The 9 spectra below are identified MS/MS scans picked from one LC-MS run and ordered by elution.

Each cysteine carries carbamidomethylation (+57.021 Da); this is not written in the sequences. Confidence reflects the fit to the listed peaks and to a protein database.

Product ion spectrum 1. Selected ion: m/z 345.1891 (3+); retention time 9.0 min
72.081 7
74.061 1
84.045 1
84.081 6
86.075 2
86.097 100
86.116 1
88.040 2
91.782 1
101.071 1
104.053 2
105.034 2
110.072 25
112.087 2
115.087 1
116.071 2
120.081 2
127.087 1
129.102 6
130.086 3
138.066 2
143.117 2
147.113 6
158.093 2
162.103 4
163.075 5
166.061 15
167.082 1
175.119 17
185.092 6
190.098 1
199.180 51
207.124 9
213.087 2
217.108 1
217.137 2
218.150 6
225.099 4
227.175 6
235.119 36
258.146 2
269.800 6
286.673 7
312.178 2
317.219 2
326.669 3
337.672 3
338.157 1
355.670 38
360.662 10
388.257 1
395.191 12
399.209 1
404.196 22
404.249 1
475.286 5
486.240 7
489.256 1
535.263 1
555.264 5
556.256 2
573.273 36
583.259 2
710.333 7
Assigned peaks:
- y1 +R, 175.12
- y2 +H, 312.18
- y3 +S, 399.21
- y4 +S, 486.24
- y5 +S, 573.27
- y6 +H, 710.33
- y6^2, 355.67
- y7^2 +P, 404.20
- y7^3, 269.80
- b2 +LI, 227.18
- y1-17, 158.09
- y5-18, 555.26
- y7-18^2, 395.19
- a2, 199.18
- int PH-28, 207.12
- int HS, 225.10
- int PH, 235.12
- imm. L/I, 86.10
- imm. H, 110.07
- imm. R-17, 112.09
Ranking:
- LIPHSSSHR | firm, 99%
Error: -1.0 ppm
Stretches of unproven order: none

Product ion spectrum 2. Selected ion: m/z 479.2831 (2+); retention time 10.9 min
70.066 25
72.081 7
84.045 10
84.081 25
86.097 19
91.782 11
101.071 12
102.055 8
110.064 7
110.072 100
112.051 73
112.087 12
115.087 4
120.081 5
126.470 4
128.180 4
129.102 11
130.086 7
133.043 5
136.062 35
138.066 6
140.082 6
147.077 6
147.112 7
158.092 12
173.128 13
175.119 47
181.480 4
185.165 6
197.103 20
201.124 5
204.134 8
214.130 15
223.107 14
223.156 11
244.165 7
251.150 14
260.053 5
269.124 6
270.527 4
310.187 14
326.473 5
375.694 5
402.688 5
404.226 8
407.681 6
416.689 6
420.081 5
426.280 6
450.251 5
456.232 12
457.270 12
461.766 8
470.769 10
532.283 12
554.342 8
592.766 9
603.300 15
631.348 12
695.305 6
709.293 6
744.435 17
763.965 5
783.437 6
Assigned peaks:
- y1 +R, 175.12
- y3 +TQ, 404.23
- y4 +Q, 532.28
- y5 +V, 631.35
- y6 +L, 744.44
- b2 +GR, 214.13
- b4 +LV, 426.28
- b5 +Q, 554.34
- b7 +TQ, 783.44
- y1-17, 158.09
- b2-17, 197.10
- b3-17, 310.19
- precursor-17^2, 470.77
- imm. V, 72.08
- imm. Q-17, 84.05
- imm. L/I, 86.10
- imm. Q, 101.07
- imm. R-17, 112.09
Ranking:
- GRLVQTQR | firm, 99%
Error: +0.1 ppm
Stretches of unproven order: G1-R2, T6-Q7

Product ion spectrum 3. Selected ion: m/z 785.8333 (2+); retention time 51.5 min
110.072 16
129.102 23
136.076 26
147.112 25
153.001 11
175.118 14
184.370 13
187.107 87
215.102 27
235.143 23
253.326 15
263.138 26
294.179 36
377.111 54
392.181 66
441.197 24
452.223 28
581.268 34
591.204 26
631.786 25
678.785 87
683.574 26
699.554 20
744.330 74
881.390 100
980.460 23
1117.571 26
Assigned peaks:
- y1 +R, 175.12
- y3 +NY, 452.22
- y4 +E, 581.27
- y5 +Y, 744.33
- y6 +H, 881.39
- y6^2, 441.20
- y7 +V, 980.46
- y10^2 +TCD, 678.79
- b2 +DV, 215.10
- b5 +TCD, 591.20
- a2, 187.11
- int TCD, 377.11
- imm. H, 110.07
- imm. Y, 136.08
Ranking:
- DVTCDVHYENYR | firm, 99%
Error: +0.2 ppm
Stretches of unproven order: D1-V2, T3-D5, N10-Y11

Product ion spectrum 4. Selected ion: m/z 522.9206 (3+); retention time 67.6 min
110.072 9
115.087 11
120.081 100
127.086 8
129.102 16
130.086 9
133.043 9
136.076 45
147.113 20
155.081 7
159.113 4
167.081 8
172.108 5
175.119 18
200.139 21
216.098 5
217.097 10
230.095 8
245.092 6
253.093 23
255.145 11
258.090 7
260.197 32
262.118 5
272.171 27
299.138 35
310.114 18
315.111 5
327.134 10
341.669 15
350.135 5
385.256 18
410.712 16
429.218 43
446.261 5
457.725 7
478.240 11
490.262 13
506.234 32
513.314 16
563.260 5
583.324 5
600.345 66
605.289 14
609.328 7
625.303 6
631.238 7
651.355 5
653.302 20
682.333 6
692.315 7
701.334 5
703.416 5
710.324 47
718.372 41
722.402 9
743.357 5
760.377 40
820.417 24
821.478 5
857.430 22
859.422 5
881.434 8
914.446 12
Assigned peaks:
- y1 +R, 175.12
- y2 +P, 272.17
- y3 +L, 385.26
- y4 +Q, 513.31
- y5 +S, 600.35
- y6 +C, 760.38
- y7 +P, 857.43
- y7^2, 429.22
- y8 +G, 914.45
- y8^2, 457.73
- b2 +DH, 253.09
- b3 +G, 310.11
- b5 +PV, 506.23
- b6 +F, 653.30
- b7 +G, 710.32
- y2-17, 255.15
- y5-17, 583.32
- b7-18, 692.32
- a5, 478.24
- a7, 682.33
- int GP-28, 127.09
- int GP, 155.08
- int SQ, 216.10
- int PC-28, 230.10
- int PC, 258.09
- int GPC, 315.11
- imm. H, 110.07
- imm. F, 120.08
- imm. C(cam), 133.04
Ranking:
- DHGPVFGPCSQLPR | firm, 99%
Error: -0.6 ppm
Stretches of unproven order: D1-H2, P4-V5

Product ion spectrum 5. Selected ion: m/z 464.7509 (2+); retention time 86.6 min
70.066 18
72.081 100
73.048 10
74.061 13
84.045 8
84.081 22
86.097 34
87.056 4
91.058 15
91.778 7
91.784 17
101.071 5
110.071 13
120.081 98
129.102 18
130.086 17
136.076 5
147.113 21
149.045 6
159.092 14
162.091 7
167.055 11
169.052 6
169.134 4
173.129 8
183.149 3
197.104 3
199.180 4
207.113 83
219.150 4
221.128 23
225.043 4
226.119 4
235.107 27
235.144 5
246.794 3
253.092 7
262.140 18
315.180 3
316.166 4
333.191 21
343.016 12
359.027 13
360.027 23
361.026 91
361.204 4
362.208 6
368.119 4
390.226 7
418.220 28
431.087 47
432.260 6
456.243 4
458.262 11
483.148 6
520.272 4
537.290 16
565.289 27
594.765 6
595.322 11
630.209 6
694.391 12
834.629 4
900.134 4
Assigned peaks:
- y1 +K, 147.11
- y2 +W, 333.19
- y3 +V, 432.26
- y4 +Y, 595.32
- y5 +V, 694.39
- b2 +SF, 235.11
- y1-18, 129.10
- y1-17, 130.09
- y2-18, 315.18
- b3-18, 316.17
- a2, 207.11
- int VYV, 362.21
- imm. V, 72.08
- imm. K-17, 84.08
- imm. F, 120.08
- imm. Y, 136.08
- imm. W, 159.09
Ranking:
- SFVYVWK | firm, 99%
Error: +1.9 ppm
Stretches of unproven order: S1-F2

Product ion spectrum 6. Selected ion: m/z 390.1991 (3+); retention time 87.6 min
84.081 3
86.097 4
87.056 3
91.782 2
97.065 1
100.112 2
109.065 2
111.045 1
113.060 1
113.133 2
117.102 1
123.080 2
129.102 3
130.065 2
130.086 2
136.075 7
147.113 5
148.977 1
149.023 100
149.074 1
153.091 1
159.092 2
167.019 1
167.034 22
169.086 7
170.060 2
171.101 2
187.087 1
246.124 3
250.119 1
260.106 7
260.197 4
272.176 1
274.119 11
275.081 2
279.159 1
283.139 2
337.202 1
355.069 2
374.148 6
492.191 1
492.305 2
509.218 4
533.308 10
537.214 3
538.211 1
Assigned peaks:
- y1 +K, 147.11
- y2 +I, 260.20
- y4 +SW, 533.31
- b2 +VC, 260.11
- b3 +N, 374.15
- b4 +Y, 537.21
- y1-18, 129.10
- y1-17, 130.09
- a4, 509.22
- imm. K-17, 84.08
- imm. L/I, 86.10
- imm. N, 87.06
- imm. Y, 136.08
- imm. W, 159.09
Ranking:
- VCNYVSWIK | firm, 99%
Error: +0.7 ppm
Stretches of unproven order: V1-C2, S6-W7

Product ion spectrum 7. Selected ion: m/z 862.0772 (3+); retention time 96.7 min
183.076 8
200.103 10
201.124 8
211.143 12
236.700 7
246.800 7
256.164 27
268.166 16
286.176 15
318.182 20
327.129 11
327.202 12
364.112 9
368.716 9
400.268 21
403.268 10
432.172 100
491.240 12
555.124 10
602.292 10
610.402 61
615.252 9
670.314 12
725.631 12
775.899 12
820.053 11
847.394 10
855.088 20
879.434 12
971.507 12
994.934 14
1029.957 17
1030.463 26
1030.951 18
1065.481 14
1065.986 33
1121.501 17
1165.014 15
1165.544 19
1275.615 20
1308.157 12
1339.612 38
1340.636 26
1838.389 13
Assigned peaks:
- y3 +PRK, 400.27
- y5 +PI, 610.40
- y17^2, 1029.96
- y18^2 +A, 1065.48
- y20^2 +AQ, 1165.01
- b3 +AAL, 256.16
- b4 +A, 327.20
- y17^2 M+1, 1030.46
- y18^2 M+1, 1065.99
Ranking:
- AALAQAADCEVEQWNSDDPIPRK | good, 90%
Error: +2.9 ppm
Stretches of unproven order: A1-L3, A7-D18, P19-I20, P21-K23

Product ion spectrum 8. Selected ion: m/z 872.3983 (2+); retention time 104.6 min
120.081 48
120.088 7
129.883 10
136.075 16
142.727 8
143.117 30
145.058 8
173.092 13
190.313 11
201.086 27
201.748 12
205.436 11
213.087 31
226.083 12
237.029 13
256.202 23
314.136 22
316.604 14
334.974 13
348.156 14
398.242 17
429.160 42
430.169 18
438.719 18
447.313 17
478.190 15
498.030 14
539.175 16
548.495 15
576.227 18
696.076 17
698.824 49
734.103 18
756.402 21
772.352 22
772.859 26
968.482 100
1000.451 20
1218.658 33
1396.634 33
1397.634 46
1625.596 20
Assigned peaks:
- y6, 756.40
- y8 +PD, 968.48
- y12, 1396.63
- y12^2, 698.82
- y13^2 +F, 772.35
- b2 +AE, 201.09
- b3 +F, 348.16
- a2, 173.09
- int PDT, 314.14
- int PDTD, 429.16
- imm. F, 120.08
- imm. Y, 136.08
- y13^2 M+1, 772.86
- y12 M+1, 1397.63
Ranking:
- AEFPDTDPDTLGYFR | good, 90%
Error: +1.9 ppm
Stretches of unproven order: A1-E2, P4-D7, P8-D9, T10-R15

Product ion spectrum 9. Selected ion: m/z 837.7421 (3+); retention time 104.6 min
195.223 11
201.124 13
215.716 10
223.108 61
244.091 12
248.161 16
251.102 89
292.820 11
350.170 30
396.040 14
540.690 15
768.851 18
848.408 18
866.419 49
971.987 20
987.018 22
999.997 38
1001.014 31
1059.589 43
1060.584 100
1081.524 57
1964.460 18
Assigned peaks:
- y2 +TK, 248.16
- y14^2, 866.42
- y17^2 +GPI, 1000.00
- y18^2 +Y, 1081.52
- b2 +SY, 251.10
- b3 +V, 350.17
- a2, 223.11
Ranking:
- SYVYGPIPHTFDRDWVAMQTK | good, 90%
Error: -0.3 ppm
Stretches of unproven order: S1-Y2, G5-I7, P8-Q19, T20-K21

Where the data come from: Taxonomy: Mus musculus. Frozen retinas ground in liquid nitrogen, lysed in SDC buffer, reduced with TCEP, alkylated with chloroacetamide, digested with Lys-C and trypsin, desalted on C18; label-free DDA LC-MS/MS on Q Exactive, MaxQuant/MaxLFQ quantification. Conditions of this sample: material: retina; genotype: wild type; health: healthy; time: postnatal day 38; setting: dark rearing to postnatal day 28, then cyclic light rearing for 9 days; sex: male. Digestion enzyme: trypsin. How were the spectra acquired? On Q Exactive, using HCD.